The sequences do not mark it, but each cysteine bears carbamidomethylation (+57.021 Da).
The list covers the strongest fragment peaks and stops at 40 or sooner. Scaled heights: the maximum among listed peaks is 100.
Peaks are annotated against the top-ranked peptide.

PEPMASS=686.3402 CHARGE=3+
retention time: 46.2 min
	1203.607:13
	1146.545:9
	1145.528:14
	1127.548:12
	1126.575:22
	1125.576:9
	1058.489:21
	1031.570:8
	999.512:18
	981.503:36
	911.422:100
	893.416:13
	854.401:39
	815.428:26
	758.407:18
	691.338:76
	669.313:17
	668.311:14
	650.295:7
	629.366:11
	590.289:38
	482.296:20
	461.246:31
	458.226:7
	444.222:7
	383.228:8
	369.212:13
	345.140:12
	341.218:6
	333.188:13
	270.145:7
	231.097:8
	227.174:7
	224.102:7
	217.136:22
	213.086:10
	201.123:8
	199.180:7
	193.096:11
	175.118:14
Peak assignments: 175.118 y1, 333.188 y3, 461.246 y4, 590.289 y5, 691.338 y6, 854.401 y7, 911.422 y8, 1058.489 y9, 1145.528 y10, 650.295 y12++, 383.228 b4, 482.296 b5, 629.366 b6, 758.407 b7, 815.428 b8, 999.512 b10, 1203.607 b12, 444.222 y4-NH3, 893.416 y8-H2O, 981.503 b10-H2O, 213.086 int(TE-H2O), 231.097 int(TE), 270.145 int(PTA), 345.140 int(EQS), 369.212 int(PTAV)
Top hit: LPTAVFEGPSFGYTEQSAR
Match probability: 99%
Formula: C93H137N23O30 | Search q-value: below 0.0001 | From protein: Dystrobrevin alpha (DTNA, Q9Y4J8) | Residues: 177-195 | Precursor neutral mass: 2055.999 Da | Order taken from the database: L1-A4, S17-A18

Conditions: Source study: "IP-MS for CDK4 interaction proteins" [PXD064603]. Sample origin: Homo sapiens. Conditions of this sample: strain: HEK-293T; material: cells; genotype: Flag empty vector; treatment: anti-Flag immunoprecipitation; time: 48 h after transfection; extract: Flag M2-agarose pull-down, SDS-PAGE. Proteolytic enzyme: trypsin. Recorded with HCD fragmentation (instrument: Orbitrap Fusion Lumos).